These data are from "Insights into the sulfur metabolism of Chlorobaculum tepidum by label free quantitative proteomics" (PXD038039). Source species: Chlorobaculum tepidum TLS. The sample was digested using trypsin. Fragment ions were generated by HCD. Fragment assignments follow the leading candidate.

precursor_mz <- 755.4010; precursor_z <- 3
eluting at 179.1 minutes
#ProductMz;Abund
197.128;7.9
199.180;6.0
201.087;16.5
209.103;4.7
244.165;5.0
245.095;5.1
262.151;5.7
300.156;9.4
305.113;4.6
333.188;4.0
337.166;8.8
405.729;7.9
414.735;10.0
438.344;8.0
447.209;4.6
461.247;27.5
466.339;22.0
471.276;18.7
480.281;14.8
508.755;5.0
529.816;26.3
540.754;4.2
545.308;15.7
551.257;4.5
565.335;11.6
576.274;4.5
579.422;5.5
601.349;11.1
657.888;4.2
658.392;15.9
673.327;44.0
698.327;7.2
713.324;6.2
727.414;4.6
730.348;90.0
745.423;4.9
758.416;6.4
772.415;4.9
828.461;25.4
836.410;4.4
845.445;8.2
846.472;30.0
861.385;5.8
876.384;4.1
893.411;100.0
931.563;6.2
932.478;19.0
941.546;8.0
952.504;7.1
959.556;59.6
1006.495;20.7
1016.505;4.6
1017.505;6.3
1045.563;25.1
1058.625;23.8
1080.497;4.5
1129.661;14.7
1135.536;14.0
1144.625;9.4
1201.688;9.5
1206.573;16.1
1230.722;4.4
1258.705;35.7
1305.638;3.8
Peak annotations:
* 262.151 = y2
* 333.188 = y3
* 461.247 = y4
* 576.274 = y5
* 673.327 = y6
* 337.166 = y6²⁺
* 730.348 = y7
* 893.411 = y8
* 447.209 = y8²⁺
* 1006.495 = y9
* 1135.536 = y10
* 1206.573 = y11
* 1305.638 = y12
* 545.308 = b6
* 658.392 = b7
* 745.423 = b8
* 846.472 = b9
* 959.556 = b10
* 1058.625 = b11
* 1129.661 = b12
* 1258.705 = b13
* 713.324 = y7-NH3
* 876.384 = y8-NH3
* 727.414 = b8-H2O
* 828.461 = b9-H2O
* 941.546 = b10-H2O
* 931.563 = a10
* 197.128 = internal PV
* 201.087 = internal AE
* 300.156 = internal VAE
Candidate: PPGPPVLSTIVAEIYGPDQASR (very high)
Mods: none
Chemical formula: C102H162N26O32
Intensity explained: 67%
Bond coverage: 15 of 21
Protein match: AcrB/AcrD/AcrF family protein (CT2047, Q8KAV4)
Location: 683-704
Organism: Chlorobaculum tepidum
Precursor neutral mass: 2263.181 Da
Residues the ladder does not order: P1-V6, S21-R22